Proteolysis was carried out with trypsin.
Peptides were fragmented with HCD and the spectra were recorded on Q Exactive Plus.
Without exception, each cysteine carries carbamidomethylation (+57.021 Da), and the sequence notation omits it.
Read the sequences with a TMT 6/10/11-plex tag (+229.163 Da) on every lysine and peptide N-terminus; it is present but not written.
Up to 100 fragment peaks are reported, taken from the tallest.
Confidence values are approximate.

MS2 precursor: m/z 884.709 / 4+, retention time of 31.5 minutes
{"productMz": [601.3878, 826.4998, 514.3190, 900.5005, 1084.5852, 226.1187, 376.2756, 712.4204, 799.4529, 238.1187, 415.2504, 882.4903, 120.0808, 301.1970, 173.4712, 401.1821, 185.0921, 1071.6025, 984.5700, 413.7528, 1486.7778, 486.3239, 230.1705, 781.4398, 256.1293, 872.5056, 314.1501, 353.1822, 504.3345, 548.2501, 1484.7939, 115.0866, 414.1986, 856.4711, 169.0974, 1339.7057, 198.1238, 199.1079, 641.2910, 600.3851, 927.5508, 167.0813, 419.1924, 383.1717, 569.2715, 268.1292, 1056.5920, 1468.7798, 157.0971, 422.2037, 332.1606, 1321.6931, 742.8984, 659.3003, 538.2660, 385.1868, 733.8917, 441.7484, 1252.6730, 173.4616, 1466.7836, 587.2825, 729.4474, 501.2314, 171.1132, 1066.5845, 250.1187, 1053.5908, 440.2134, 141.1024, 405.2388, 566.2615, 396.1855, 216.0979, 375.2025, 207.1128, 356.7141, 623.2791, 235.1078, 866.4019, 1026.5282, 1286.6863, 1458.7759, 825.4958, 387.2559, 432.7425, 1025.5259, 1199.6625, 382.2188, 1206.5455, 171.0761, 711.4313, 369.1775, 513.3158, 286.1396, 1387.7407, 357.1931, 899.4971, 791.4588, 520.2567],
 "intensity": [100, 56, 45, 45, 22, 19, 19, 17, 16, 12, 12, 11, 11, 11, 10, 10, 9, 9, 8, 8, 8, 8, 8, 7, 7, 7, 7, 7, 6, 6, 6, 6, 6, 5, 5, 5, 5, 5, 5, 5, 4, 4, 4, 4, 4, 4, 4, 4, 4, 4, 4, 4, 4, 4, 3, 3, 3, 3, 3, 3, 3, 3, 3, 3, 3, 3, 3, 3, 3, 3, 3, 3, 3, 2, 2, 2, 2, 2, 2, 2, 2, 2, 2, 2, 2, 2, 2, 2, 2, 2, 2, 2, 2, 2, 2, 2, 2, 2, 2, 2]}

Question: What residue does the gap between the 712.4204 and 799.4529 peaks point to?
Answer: The spacing of 87.0325 matches serine (S), whose residue mass is 87.0320.

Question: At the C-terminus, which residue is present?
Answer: Lysine, written K.

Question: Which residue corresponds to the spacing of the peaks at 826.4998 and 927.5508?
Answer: The gap equals 101.0510 and corresponds to threonine (T), which has a residue mass of 101.0477.

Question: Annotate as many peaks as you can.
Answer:
Imm-F 120.0808
internal PA-CO 141.1024
internal PS-CO 157.0971
internal PS-H2O 167.0813
internal PA 169.0974
internal PT-CO 171.1132
internal PS 185.0921
internal PQ-CO 198.1238
internal PT 199.1079
internal SF-CO 207.1128
internal SQ 216.0979
internal PQ 226.1187
whole tag 230.1705
internal SF 235.1078
internal SPA-H2O 238.1187
internal SPA 256.1293
internal PTS-H2O 268.1292
internal PTS 286.1396
y3^2 301.1970
internal SFP-H2O 314.1501
internal SFP 332.1606
internal PSPA 353.1822
y4-NH3^2 356.7141
y1 376.2756
a2 387.2559
y5-NH3^2 405.2388
y5^2 413.7528
internal PTSQ 414.1986
b2 415.2504
internal SFPS 419.1924
internal PSPAS 440.2134
a3 486.3239
internal PTSQS 501.2314
y2 504.3345
b3 514.3190
internal PSFSF 566.2615
internal PSPASF 587.2825
y3 601.3878
y4-H2O 711.4313
b5 712.4204
y4 729.4474
y12-H2O^2 733.8917
y12^2 742.8984
b6-H2O 781.4398
b6 799.4529
y5 826.4998
a7 872.5056
b7-H2O 882.4903
b7 900.5005
y6 927.5508
y7 984.5700
y17^2 1025.5259
y8-H2O 1053.5908
a9 1056.5920
b9-H2O 1066.5845
y8 1071.6025
b9 1084.5852
y9 1199.6625
b11 1252.6730
y10 1286.6863
b12-H2O 1321.6931
b12 1339.7057
y11 1387.7407
a13 1458.7759
y12-H2O 1466.7836
y12 1484.7939
b13 1486.7778

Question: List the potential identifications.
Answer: {"GQVPTSTPSPASFPSFSFPTSQSGTPQPQK": "high"}

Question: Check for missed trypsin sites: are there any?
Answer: No.

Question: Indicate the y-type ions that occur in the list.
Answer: y1, y2, y3, y4, y5, y6, y7, y8, y9, y10, y11, y12 and y17.